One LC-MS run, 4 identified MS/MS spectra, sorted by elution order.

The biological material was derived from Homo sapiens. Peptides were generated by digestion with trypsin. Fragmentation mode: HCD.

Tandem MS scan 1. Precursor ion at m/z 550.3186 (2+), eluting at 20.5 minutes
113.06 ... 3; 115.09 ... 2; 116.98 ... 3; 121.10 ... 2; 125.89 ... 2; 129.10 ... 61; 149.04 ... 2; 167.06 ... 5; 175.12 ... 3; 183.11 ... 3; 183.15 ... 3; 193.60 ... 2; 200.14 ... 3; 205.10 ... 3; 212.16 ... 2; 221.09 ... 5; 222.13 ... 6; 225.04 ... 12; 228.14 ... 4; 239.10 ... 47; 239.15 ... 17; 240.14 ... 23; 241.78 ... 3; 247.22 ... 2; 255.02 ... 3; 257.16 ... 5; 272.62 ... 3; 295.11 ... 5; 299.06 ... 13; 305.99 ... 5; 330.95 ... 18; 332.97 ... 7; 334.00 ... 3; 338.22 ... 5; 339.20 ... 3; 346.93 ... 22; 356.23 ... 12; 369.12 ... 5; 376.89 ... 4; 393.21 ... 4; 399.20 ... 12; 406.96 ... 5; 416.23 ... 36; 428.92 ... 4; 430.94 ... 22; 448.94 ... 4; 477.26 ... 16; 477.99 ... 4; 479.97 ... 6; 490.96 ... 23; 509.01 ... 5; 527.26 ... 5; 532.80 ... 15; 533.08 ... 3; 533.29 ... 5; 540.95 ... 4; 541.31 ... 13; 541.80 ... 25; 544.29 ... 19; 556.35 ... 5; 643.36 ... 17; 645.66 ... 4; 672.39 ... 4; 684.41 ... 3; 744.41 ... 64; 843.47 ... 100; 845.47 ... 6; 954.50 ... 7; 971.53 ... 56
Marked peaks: y(1) +R = 175.12, y(4) +PGS = 416.23, y(5) +Q = 544.29, y(6) +V = 643.36, y(7) +T = 744.41, y(8) +V = 843.47, y(9) +Q = 971.53, b(2) +KQ = 257.16, b(3) +V = 356.23, b(5) +TV = 556.35, b(6) +Q = 684.41, y(4)-NH3 = 399.20, y(5)-NH3 = 527.26, y(9)-NH3 = 954.50, y(9)-H2O^2 = 477.26, b(2)-H2O = 239.15, b(2)-NH3 = 240.14, b(3)-H2O = 338.22, b(3)-NH3 = 339.20, prec-H2O^2 = 541.31, prec-NH3^2 = 541.80, int. QV-CO = 200.14, int. QV = 228.14
Candidate sequences:
1) KQVTVQPGSR (prob. 99%)
PTMs: none; Measured neutral mass: 1098.623 Da

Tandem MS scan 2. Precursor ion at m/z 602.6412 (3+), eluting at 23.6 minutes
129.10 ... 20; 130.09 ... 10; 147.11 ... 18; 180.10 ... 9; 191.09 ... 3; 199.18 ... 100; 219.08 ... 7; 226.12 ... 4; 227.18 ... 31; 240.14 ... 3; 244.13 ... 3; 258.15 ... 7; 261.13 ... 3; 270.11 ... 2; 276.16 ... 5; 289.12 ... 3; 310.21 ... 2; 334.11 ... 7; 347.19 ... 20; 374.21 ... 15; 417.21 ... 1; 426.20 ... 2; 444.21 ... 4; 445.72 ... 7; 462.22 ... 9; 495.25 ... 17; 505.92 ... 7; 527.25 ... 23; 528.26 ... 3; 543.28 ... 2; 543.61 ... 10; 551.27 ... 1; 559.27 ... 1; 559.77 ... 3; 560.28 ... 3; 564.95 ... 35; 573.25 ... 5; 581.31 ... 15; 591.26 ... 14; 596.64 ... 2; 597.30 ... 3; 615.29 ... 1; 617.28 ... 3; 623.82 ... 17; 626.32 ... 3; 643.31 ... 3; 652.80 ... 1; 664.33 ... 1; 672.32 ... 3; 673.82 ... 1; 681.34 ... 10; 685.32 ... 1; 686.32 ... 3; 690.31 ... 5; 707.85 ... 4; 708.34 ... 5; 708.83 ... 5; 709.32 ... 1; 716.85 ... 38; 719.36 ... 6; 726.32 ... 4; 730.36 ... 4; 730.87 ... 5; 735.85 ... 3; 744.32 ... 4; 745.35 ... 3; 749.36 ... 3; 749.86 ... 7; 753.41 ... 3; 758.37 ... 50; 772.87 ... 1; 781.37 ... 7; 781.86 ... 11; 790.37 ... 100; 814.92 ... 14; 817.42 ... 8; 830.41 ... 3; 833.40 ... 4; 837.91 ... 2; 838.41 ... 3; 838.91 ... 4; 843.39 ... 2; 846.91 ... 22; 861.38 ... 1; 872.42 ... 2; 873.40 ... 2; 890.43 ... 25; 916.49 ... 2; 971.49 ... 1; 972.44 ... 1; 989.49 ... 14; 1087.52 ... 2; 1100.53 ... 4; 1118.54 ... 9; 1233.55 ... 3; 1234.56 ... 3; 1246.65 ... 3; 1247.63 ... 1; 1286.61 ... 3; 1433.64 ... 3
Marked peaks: y(1) +K = 147.11, y(2) +E = 276.16, y(3) +A = 347.19, y(4) +D = 462.22, y(5) +E = 591.26, y(6) +K = 719.36, y(7) +N = 833.40, y(7)^2 = 417.21, y(8) +G = 890.43, y(8)^2 = 445.72, y(9) +V = 989.49, y(9)^2 = 495.25, y(10) +E = 1118.54, y(10)^2 = 559.77, y(11) +K = 1246.65, y(11)^2 = 623.82, y(12)^2 +D = 681.34, y(13)^2 +A = 716.85, y(14)^2 +M(ox) = 790.37, y(14)^3 = 527.25, y(15)^2 +I = 846.91, y(15)^3 = 564.95, b(2) +II = 227.18, b(3) +M(ox) = 374.21, b(5) +AD = 560.28, b(7) +KE = 817.42, b(8) +V = 916.49, b(13)^2 = 730.36, b(15)^2 +AE = 830.41, y(1)-H2O = 129.10, y(1)-NH3 = 130.09, y(2)-H2O = 258.15, y(4)-H2O = 444.21, y(5)-H2O = 573.25, y(8)-H2O = 872.42, y(8)-NH3 = 873.40, y(9)-H2O = 971.49, y(10)-H2O = 1100.53, y(13)-H2O^2 = 707.85, y(13)-NH3^2 = 708.34, y(14)-CH4SO^2 = 758.37, y(14)-H2O^2 = 781.37, y(14)-NH3^2 = 781.86, y(15)-CH4SO^2 = 814.92, y(15)-H2O^2 = 837.91, y(15)-NH3^2 = 838.41, b(3)-CH4SO = 310.21, b(7)-CH4SO = 753.41, b(12)-NH3^2 = 664.33, a(2) = 199.18, prec-CH4SO^3 = 581.31, prec-H2O^3 = 596.64, int. M(ox)A-CO = 191.09, int. M(ox)A = 219.08, int. DK = 244.13, int. IM(ox) = 261.13, int. M(ox)AD = 334.11, b(13)^2 isotope = 730.87, y(15)-NH3^2 isotope = 838.91
Candidate sequences:
1) IIM(ox)ADKEVGNKEDAEK (prob. 99%)
PTMs: oxidation on M3; Measured neutral mass: 1804.902 Da

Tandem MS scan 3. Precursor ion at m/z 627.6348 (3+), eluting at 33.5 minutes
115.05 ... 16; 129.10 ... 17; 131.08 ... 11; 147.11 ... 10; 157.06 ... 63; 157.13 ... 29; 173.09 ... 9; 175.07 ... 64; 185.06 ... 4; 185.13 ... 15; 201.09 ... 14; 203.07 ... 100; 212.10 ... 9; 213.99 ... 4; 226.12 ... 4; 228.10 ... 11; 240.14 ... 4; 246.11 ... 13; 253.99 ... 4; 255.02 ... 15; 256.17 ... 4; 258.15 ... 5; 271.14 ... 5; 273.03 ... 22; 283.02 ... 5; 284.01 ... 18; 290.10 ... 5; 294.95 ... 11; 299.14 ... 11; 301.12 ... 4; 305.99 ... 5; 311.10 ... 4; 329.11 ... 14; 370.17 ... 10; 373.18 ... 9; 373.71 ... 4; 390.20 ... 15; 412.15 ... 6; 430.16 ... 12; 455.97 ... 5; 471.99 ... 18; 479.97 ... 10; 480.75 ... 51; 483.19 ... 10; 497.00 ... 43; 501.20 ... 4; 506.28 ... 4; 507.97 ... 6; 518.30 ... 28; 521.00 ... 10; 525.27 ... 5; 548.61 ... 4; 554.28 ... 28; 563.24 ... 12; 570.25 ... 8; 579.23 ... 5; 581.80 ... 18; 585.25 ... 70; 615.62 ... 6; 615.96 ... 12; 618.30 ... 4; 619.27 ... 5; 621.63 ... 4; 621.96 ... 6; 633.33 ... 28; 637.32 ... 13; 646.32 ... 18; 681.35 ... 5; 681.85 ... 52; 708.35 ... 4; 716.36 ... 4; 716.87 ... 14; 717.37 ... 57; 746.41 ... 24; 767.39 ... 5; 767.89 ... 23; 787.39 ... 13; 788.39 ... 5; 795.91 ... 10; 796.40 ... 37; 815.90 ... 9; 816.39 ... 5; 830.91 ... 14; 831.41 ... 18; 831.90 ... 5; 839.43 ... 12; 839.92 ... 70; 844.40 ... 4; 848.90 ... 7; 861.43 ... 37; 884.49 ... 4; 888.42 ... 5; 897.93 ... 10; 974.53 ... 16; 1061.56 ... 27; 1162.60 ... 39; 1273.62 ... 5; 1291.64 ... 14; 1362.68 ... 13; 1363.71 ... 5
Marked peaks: y(1) +K = 147.11, y(3) +NE = 390.20, y(4) +K = 518.30, y(5) +D = 633.33, y(6) +I = 746.41, y(6)^2 = 373.71, y(7) +D = 861.43, y(8) +L = 974.53, y(9) +S = 1061.56, y(10) +T = 1162.60, y(10)^2 = 581.80, y(11) +Q(deam) = 1291.64, y(11)^2 = 646.32, y(12) +A = 1362.68, y(12)^2 = 681.85, y(13)^2 +A = 717.37, y(14)^2 +T = 767.89, y(15)^2 +G = 796.40, y(16)^2 +S = 839.92, b(2) +SD = 203.07, b(3) +S = 290.10, y(1)-H2O = 129.10, y(2)-H2O = 258.15, y(3)-NH3 = 373.18, y(7)-NH3 = 844.40, y(11)-H2O^2 = 637.32, y(13)-H2O^2 = 708.35, y(15)-H2O^2 = 787.39, y(16)-H2O^2 = 830.91, y(17)-H2O^2 = 888.42, b(2)-H2O = 185.06, b(4)-H2O = 329.11, b(5)-H2O = 430.16, b(6)-H2O = 501.20, a(2) = 175.07, prec-H2O^3 = 621.63, prec-NH3^3 = 621.96, int. TA = 173.09, int. AQ(deam) = 201.09, int. SGT-H2O = 228.10, int. SGT = 246.11, y(16)-H2O^2 isotope = 831.41
Candidate sequences:
1) SDSGTAAQ(deam)TSLDIDKNEK (prob. 99%)
PTMs: deamidation on Q8; Measured neutral mass: 1879.883 Da

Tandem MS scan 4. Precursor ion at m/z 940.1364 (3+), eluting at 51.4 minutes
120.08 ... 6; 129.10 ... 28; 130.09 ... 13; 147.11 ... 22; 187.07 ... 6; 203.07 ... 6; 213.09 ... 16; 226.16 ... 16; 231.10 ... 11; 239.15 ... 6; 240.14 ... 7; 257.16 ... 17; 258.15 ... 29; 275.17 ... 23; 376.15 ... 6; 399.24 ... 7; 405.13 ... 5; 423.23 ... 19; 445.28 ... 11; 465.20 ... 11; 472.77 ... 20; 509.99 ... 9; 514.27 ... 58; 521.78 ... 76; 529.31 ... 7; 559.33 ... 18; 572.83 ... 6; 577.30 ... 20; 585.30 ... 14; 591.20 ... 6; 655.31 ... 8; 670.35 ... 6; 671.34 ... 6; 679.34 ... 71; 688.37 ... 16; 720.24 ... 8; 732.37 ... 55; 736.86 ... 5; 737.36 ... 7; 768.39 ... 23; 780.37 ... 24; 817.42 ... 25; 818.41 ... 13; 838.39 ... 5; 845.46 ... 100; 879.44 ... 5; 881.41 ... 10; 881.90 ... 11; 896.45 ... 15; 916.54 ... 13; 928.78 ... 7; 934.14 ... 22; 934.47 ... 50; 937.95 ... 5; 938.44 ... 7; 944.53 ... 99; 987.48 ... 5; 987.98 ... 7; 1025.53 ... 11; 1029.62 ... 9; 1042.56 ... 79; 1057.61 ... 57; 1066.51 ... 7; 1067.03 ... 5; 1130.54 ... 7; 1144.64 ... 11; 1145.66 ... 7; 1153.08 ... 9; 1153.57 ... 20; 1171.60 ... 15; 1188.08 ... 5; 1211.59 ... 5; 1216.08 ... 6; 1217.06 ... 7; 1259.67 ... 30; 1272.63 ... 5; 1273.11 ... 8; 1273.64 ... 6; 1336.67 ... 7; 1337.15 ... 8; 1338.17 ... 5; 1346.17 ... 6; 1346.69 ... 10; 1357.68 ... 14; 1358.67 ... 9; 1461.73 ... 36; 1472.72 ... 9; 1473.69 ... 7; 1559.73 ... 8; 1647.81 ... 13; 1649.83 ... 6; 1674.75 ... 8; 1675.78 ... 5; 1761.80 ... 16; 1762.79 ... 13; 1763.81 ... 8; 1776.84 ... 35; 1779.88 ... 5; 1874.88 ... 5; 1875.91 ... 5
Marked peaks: y(1) +K = 147.11, y(2) +Q = 275.17, y(4) +GL = 445.28, y(5) +N = 559.33, y(6) +E = 688.37, y(7) +E = 817.42, y(9) +PK = 1042.56, y(9)^2 = 521.78, y(10) +E = 1171.60, y(12) +GE = 1357.68, y(12)^2 = 679.34, y(13) +D = 1472.72, y(13)^2 = 736.86, y(14) +S = 1559.73, y(14)^2 = 780.37, y(15) +D = 1674.75, y(16) +S = 1761.80, y(16)^2 = 881.41, y(17) +I = 1874.88, y(17)^2 = 937.95, y(18)^2 +V = 987.48, y(21)^2 +AFI = 1153.08, b(3) +RLE = 399.24, b(4) +D = 514.27, b(5) +A = 585.30, b(6) +F = 732.37, b(7) +I = 845.46, b(7)^2 = 423.23, b(8) +V = 944.53, b(8)^2 = 472.77, b(9) +I = 1057.61, b(9)^2 = 529.31, b(10) +S = 1144.64, b(10)^2 = 572.83, b(11) +D = 1259.67, b(12) +S = 1346.69, b(13) +D = 1461.73, b(15) +GE = 1647.81, b(16) +E = 1776.84, b(20)^2 = 1130.54, b(22)^2 +NG = 1216.08, b(23)^2 +L = 1272.63, y(1)-H2O = 129.10, y(1)-NH3 = 130.09, y(2)-H2O = 257.16, y(2)-NH3 = 258.15, y(6)-H2O = 670.35, y(6)-NH3 = 671.34, y(9)-NH3 = 1025.53, y(10)-H2O^2 = 577.30, a(8) = 916.54, a(9) = 1029.62, prec-H2O^3 = 934.14, prec-NH3^3 = 934.47, int. DA = 187.07, int. SD = 203.07, int. PK = 226.16, int. SDSD = 405.13, int. PKEENG = 655.31, immonium F = 120.08, y(13)^2 isotope = 737.36, y(17)^2 isotope = 938.44, y(18)^2 isotope = 987.98
Candidate sequences:
1) RLEDAFIVISDSDGEEPKEENGLQK (prob. 99%)
PTMs: none; Measured neutral mass: 2817.387 Da